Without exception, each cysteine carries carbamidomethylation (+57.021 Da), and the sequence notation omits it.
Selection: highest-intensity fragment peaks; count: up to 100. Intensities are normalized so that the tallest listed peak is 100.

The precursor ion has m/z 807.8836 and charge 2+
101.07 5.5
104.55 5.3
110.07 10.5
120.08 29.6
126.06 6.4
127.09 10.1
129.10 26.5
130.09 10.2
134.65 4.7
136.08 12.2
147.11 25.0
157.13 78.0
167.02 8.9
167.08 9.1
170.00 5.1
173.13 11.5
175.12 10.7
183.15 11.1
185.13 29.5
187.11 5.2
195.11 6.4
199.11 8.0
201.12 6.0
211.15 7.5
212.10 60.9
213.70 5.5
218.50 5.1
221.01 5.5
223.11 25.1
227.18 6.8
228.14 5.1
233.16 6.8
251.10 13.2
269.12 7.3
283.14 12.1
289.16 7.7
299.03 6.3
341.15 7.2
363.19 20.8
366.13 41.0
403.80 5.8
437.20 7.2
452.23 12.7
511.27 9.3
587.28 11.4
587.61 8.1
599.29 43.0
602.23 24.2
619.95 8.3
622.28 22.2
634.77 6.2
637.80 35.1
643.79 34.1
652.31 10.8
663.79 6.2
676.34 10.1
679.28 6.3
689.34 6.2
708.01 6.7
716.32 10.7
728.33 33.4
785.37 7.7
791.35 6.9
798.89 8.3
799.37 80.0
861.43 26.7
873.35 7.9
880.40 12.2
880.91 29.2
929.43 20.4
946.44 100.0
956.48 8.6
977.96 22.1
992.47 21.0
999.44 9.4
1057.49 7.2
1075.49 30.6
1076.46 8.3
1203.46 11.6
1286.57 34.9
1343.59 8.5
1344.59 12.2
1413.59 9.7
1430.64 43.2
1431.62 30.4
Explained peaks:
y1 +R	175.12
y2 +N	289.16
y3 +Y	452.23
y4 +F	599.29
y5 +E	728.33
y6 +A	799.37
y7 +F	946.44
y8 +E	1075.49
y10 +PN	1286.57
y10++	643.79
y11 +G	1343.59
y12 +S	1430.64
b2 +AI	185.13
y8-H2O	1057.49
y11-NH3++	663.79
y12-NH3	1413.59
b10-NH3	999.44
a2	157.13
int. IS-CO	173.13
int. IS	201.12
int. PN	212.10
int. GPN	269.12
int. PNE	341.15
imm F	120.08
imm Y	136.08
y11 13C	1344.59
Match: AISGPNEFAEFYNR [99%]
Modified residues: none
Precursor error: +3.2 ppm
Explained intensity: 50%
Cleavages seen: 11 of 13
From protein: Splicing factor 3A subunit 3 (SF3A3, Q12874)
Species: Homo sapiens
Order not fixed by the main ion series: A1-I2, P5-N6

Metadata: The sample analysed here came from Homo sapiens. Peptide fragmentation: HCD.